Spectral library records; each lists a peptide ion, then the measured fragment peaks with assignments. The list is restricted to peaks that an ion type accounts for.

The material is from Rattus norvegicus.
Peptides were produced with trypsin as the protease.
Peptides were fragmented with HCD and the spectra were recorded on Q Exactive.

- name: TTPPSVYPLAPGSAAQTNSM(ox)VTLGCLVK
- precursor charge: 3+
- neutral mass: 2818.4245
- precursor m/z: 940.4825
147.11, int 27 (y1+)
155.08, int 16 (PG internal)
185.09, int 13 (b2-H2O+)
224.10, int 38 (PGS-H2O internal)
242.11, int 32 (PGS internal)
246.18, int 23 (y2+)
282.14, int 32 (b3-H2O+)
282.18, int 22 (PLA internal)
313.15, int 29 (APGS internal)
359.26, int 18 (y3+)
381.21, int 42 (PPSV internal)
384.19, int 31 (PGSAA internal)
512.25, int 51 (PGSAAQ internal)
519.30, int 70 (y5+)
544.27, int 100 (PPSVY internal)
565.30, int 18 (b6-H2O+)
583.31, int 31 (b6+)
632.38, int 35 (y6+)
696.35, int 13 (y13-H2O++)
728.36, int 38 (b7-H2O+)
733.43, int 71 (y7+)
746.37, int 42 (b7+)
832.49, int 47 (y8+)
864.95, int 28 (y18-CH4SO++)
887.94, int 14 (y18-H2O++)
888.45, int 28 (y18-NH3++)
896.94, int 52 (y18++)
897.45, int 64 (y18++ isotope)
956.50, int 14 (b9+)
979.53, int 33 (y9+)
1002.57, int 30 (y10-CH4SO+)
1009.53, int 33 (b10-H2O+)
1027.54, int 50 (b10+)
1048.54, int 14 (y10-H2O+)
1066.56, int 56 (y10+)
1180.61, int 46 (y11+)
1217.65, int 34 (y12-CH4SO+)
1264.62, int 15 (y12-NH3+)
1281.65, int 55 (y12+)
1409.72, int 20 (y13+)
1410.70, int 26 (b15+)
END
Est. probability: 0.99

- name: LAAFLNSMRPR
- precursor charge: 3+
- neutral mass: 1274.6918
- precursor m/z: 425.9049
157.13, int 37 (a2+)
175.12, int 13 (y1+)
185.13, int 24 (b2+)
191.12, int 21 (AF-CO internal)
219.11, int 17 (AF internal)
228.13, int 2 (LN internal)
233.17, int 12 (FL-CO internal)
255.14, int 2 (y2-NH3+)
261.16, int 2 (FL internal)
272.17, int 17 (y2+)
290.15, int 8 (AAF internal)
332.20, int 2 (AFL internal)
372.18, int 3 (y6-NH3++)
380.70, int 7 (y6++)
411.24, int 3 (y3-NH3+)
437.24, int 29 (y7++)
502.26, int 2 (y8-NH3++)
510.77, int 40 (y8++)
537.29, int 3 (y9-H2O++)
537.78, int 4 (y9-NH3++)
538.28, int 5 (y9-NH3++ isotope)
542.28, int 6 (y4-NH3+)
546.29, int 100 (y9++)
573.30, int 2 (y10-NH3++)
581.81, int 77 (y10++)
629.31, int 14 (y5-NH3+)
646.34, int 3 (y5+)
743.36, int 25 (y6-NH3+)
760.39, int 17 (y6+)
856.45, int 18 (y7-NH3+)
873.47, int 6 (y7+)
END
Est. probability: 0.99

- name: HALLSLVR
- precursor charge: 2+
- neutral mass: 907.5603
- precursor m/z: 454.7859
158.09, int 3 (y1-NH3+)
173.13, int 6 (LS-CO internal)
175.12, int 43 (y1+)
181.11, int 45 (a2+)
185.13, int 3 (AL internal)
185.16, int 23 (LV-CO internal)
201.12, int 4 (LS internal)
209.10, int 73 (b2+)
213.16, int 13 (LV internal)
257.16, int 8 (y2-NH3+)
304.18, int 23 (b3-H2O+)
322.19, int 9 (b3+)
387.27, int 3 (y3+)
445.78, int 10 (precursor-H2O++)
474.30, int 17 (y4+)
587.39, int 37 (y5+)
700.47, int 97 (y6+)
771.51, int 100 (y7+)
END
Est. probability: 0.99